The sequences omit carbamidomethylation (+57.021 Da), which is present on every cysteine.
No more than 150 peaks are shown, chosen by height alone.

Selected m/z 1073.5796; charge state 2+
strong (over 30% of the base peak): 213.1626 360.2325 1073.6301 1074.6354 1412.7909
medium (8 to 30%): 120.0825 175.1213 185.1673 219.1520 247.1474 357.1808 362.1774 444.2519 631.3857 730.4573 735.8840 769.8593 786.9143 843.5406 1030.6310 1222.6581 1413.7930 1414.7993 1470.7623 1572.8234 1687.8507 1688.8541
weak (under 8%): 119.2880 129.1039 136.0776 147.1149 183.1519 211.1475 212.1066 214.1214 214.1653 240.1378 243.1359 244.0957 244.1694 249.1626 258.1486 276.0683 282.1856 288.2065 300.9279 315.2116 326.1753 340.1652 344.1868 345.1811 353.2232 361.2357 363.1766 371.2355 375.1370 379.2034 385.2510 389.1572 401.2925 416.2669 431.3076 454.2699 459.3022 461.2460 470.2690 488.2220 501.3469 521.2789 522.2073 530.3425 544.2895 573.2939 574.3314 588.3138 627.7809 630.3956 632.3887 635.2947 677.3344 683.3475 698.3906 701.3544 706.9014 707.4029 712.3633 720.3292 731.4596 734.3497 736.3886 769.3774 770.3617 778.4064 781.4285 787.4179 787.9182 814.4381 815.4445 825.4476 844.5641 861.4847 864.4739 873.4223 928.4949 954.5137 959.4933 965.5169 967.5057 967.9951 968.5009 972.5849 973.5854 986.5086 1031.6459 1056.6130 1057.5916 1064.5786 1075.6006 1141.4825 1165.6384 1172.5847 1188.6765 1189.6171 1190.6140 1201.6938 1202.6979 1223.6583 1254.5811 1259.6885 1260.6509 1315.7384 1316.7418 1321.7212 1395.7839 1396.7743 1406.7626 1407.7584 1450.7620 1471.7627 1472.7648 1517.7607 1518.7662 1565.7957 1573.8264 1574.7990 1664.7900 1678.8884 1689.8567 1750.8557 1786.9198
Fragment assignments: 175.1213 y1 +R; 288.2065 y2 +L; 401.2925 y3 +I; 631.3857 y5 +TE; 730.4573 y6 +V; 843.5406 y7 +L; 972.5849 y8 +E; 1201.6938 y10 +QT; 1315.7384 y11 +N; 1412.7909 y12 +P; 706.9014 y12++; 1572.8234 y13 +C; 786.9143 y13++; 1687.8507 y14 +D; 1786.9198 y15 +V; 967.5057 y16++ +F; 213.1626 b2 +IV; 360.2325 b3 +F; 459.3022 b4 +V; 574.3314 b5 +D; 1056.6130 y9-NH3; 698.3906 y12-NH3++; 778.4064 y13-NH3++; 185.1673 a2; 431.3076 a4; 1064.5786 precursor-H2O++; 212.1066 int(PN); 219.1520 int(VF-CO); 243.1359 int(EL); 247.1474 int(VF); 276.0683 int(DC); 326.1753 int(TEL-H2O); 340.1652 int(PNQ); 344.1868 int(TEL); 362.1774 int(FVD); 375.1370 int(VDC); 461.2460 int(VFVD); 522.2073 int(FVDC); 683.3475 int(PNQTEL); 120.0825 Imm-F; 214.1653 b2 M+1; 361.2357 b3 M+1; 632.3887 y5 M+1; 707.4029 y12++ M+1; 731.4596 y6 M+1; 787.4179 y13++ M+1; 787.9182 y13++ M+2; 973.5854 y8 M+1; 1202.6979 y10 M+1; 1316.7418 y11 M+1; 1413.7930 y12 M+1; 1414.7993 y12 M+2; 1573.8264 y13 M+1; 1688.8541 y14 M+1; 1689.8567 y14 M+2
Ranked matches:
#1 IVFVDCPNQTELVTEILR [0.99]
Modifications: only the fixed ones
Monoisotopic mass: 2145.1140 Da
Error: +14.3 ppm
Matched intensity: 48%
Cleavages seen: 14 of 17
Protein: Single-stranded-DNA-specific exonuclease RecJ (recJ, A0AAW9JRD0)
Location: 628-645
Organism: Carnobacterium maltaromaticum

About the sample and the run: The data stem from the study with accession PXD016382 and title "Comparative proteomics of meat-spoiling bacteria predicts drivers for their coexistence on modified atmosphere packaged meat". Recorded for this sample: material: bacterial cells; medium: meat simulation medium; time: exponential growth phase. Proteolytic enzyme: trypsin. Measured on Q Exactive HF-X (HCD).